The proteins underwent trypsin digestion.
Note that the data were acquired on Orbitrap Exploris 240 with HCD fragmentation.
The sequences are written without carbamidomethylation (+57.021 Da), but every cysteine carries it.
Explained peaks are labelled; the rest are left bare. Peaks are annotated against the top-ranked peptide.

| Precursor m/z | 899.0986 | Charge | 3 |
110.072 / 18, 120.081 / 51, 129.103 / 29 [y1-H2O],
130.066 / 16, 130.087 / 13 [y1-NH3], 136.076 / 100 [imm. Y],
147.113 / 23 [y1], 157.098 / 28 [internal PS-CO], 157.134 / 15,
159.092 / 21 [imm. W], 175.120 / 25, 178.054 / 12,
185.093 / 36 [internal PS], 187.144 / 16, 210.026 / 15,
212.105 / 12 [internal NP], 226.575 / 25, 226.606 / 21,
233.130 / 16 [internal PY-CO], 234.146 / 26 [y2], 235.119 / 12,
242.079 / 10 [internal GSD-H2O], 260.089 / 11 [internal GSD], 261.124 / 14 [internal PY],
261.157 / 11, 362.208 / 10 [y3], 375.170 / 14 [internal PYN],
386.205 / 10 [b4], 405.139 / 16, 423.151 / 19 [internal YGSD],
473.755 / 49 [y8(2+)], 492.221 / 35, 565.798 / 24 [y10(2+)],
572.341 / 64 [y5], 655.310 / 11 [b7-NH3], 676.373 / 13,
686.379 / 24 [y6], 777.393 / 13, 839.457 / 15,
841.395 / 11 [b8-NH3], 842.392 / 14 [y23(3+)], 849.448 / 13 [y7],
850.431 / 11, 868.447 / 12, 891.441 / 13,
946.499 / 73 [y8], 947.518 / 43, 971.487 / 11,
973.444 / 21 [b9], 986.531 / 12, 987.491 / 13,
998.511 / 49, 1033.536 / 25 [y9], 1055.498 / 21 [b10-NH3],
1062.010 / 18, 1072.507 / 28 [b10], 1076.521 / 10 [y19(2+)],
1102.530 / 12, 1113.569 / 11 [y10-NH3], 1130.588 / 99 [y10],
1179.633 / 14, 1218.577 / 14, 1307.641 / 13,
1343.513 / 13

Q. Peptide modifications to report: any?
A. No, there is none to report.

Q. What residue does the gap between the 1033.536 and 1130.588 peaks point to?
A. The separation is 97.052, consistent with proline (P) at residue mass 97.053.

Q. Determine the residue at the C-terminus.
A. K = lysine.

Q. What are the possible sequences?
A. LGNTTGQWDVYGSDAPSPYNPLQSK
Probability correct: 99%